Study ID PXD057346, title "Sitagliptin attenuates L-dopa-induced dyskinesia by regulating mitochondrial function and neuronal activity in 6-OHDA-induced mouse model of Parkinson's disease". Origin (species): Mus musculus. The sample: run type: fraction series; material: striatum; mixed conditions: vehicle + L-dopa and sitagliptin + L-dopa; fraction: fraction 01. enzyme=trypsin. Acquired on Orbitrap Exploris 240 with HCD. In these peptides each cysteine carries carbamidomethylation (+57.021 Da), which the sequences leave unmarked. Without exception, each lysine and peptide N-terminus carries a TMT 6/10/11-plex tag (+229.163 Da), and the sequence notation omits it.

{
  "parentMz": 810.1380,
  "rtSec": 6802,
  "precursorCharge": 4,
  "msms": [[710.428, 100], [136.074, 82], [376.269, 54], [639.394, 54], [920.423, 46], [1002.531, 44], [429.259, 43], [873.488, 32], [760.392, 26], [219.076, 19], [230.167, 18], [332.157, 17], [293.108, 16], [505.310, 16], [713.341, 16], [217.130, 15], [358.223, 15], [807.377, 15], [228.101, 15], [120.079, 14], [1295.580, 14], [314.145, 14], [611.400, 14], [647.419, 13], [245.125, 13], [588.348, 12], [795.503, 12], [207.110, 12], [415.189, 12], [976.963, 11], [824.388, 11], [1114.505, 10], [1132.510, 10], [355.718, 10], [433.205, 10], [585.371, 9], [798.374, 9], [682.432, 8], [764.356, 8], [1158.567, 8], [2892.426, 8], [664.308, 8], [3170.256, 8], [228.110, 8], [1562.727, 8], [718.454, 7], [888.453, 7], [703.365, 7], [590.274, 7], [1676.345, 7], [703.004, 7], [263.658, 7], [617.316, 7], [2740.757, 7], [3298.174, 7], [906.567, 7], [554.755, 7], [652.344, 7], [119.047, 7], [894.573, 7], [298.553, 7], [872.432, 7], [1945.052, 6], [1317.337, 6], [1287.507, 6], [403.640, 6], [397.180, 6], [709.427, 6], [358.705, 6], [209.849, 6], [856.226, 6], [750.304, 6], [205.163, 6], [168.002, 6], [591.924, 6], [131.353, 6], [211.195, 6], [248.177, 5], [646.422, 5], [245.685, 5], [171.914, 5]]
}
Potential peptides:
1) QAPLAYEPFSTLAM(+15.99)IYEDQGDM(+15.99)EK (prob. 0.90)
Calculated monoisotopic mass: 3236.5663 Da | Precursor mass error: -13.4 ppm | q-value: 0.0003 | Protein: General transcription factor IIIC, polypeptide 3 (Gtf3c3, Q3TMP1) | Taxon: Mus musculus | Neutral mass: 3236.523 Da | Stretches of unproven order: P3-L4, P8-Q19, G20-D21
Labelled peaks:
376.269 → y(1)
505.310 → y(2)
652.344 → y(3)
824.388 → y(5)
358.223 → b(1)
429.259 → b(2)
639.394 → b(4)
710.428 → b(5)
873.488 → b(6)
1002.531 → b(7)
588.348 → y(3)-CH4SO
760.392 → y(5)-CH4SO
888.453 → y(6)-CH4SO
1132.510 → y(8)-CH4SO
1295.580 → y(9)-CH4SO
611.400 → a(4)
682.432 → a(5)
217.130 → PF-CO internal
219.076 → AM(+15.99) internal
245.125 → PF internal
293.108 → YE internal
314.145 → PFS-H2O internal
332.157 → PFS internal
433.205 → PFST internal
617.316 → PFSTLA internal
120.079 → imm F
136.074 → imm Y
230.167 → whole tag